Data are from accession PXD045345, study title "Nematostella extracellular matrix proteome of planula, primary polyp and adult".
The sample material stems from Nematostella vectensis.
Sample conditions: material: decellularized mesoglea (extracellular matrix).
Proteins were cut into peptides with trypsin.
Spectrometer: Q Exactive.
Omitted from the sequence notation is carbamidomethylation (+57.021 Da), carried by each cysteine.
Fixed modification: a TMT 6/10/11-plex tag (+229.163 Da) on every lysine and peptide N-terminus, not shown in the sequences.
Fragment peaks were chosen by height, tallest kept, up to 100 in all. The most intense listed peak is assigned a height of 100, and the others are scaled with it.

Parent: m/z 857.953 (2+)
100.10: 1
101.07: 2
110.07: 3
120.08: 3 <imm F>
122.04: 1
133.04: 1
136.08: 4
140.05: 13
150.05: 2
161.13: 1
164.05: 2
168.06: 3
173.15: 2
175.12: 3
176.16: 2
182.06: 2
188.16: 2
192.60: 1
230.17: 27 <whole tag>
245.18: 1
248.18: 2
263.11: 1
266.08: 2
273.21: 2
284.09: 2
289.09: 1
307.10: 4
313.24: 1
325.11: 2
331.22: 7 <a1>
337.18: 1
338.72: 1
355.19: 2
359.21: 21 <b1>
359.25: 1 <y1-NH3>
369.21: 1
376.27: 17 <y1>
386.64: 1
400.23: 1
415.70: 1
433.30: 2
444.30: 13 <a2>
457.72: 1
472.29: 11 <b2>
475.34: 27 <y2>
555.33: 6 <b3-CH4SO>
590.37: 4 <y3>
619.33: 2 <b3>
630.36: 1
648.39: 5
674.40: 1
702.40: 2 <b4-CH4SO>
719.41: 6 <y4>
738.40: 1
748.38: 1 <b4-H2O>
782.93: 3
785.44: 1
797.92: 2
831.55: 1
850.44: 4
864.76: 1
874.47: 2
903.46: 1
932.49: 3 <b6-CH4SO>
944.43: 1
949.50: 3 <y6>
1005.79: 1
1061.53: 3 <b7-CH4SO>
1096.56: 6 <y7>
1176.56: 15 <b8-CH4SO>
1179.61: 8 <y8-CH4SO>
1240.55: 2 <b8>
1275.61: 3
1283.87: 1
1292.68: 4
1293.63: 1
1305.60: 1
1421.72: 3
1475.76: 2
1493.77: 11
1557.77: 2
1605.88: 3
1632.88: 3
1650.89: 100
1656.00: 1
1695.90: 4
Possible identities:
* EIM(ox)FTEEDVK (prob. 0.99)
Theoretical neutral mass: 1713.8901 Da
Taxon: Nematostella vectensis
Measured neutral mass: 1713.891 Da